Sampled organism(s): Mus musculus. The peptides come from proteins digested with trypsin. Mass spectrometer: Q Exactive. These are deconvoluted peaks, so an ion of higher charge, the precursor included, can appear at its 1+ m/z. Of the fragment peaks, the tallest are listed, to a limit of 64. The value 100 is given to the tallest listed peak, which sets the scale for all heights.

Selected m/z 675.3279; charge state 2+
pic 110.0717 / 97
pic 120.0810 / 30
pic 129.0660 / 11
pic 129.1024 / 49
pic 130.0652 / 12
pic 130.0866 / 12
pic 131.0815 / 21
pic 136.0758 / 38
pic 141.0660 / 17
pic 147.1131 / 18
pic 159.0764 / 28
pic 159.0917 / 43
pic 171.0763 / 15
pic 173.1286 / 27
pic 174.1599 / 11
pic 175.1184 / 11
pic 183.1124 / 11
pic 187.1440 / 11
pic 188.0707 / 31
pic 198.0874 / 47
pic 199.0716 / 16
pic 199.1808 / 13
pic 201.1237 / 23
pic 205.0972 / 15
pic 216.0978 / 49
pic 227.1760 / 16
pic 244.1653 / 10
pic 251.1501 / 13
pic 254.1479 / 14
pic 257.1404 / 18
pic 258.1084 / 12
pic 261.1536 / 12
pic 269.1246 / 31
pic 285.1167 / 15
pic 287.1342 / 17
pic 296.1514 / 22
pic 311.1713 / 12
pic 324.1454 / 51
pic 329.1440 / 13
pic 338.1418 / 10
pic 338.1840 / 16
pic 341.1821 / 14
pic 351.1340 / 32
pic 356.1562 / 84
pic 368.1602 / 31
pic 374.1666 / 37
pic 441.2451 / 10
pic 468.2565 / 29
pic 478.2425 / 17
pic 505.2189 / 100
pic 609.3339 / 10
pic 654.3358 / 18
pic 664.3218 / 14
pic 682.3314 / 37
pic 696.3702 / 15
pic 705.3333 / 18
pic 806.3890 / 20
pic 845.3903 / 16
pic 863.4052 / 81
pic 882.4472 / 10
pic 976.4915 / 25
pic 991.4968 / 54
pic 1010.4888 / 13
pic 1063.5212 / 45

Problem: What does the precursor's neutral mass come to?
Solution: Mass (neutral) 1348.641 Da, computed as (m/z − 1.00728) × 2.

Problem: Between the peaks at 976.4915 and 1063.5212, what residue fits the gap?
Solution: The observed gap, 87.0297, agrees with the residue mass of serine (S), 87.0320.

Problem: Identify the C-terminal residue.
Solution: Tyrosine, i.e. Y.

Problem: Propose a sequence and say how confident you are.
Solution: {"ASQSIGTSIHWY": "almost certain"}

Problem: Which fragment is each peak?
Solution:
110.0717	H immonium
131.0815	a2
136.0758	Y immonium
141.0660	b2-H2O
159.0764	b2
159.0917	W immonium
173.1286	SI-CO internal
183.1124	SI-H2O internal
198.0874	SQ-H2O internal
201.1237	SI internal
216.0978	SQ internal
251.1501	IH internal
269.1246	b3-H2O
287.1342	b3
296.1514	HW-CO internal
324.1454	HW internal
338.1840	SIH internal
356.1562	b4-H2O
368.1602	y2
374.1666	b4
505.2189	y3
705.3333	y5
806.3890	y6
845.3903	y7-H2O
863.4052	y7
976.4915	y8
1063.5212	y9

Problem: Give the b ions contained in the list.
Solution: b2, b3 and b4.

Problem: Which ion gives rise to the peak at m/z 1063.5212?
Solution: m/z 1063.5212: y9, the last 9 residues (SIGTSIHWY), charge 1+.

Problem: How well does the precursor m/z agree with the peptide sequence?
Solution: By calculation the m/z is 675.3279, which means an error of +0.1 ppm.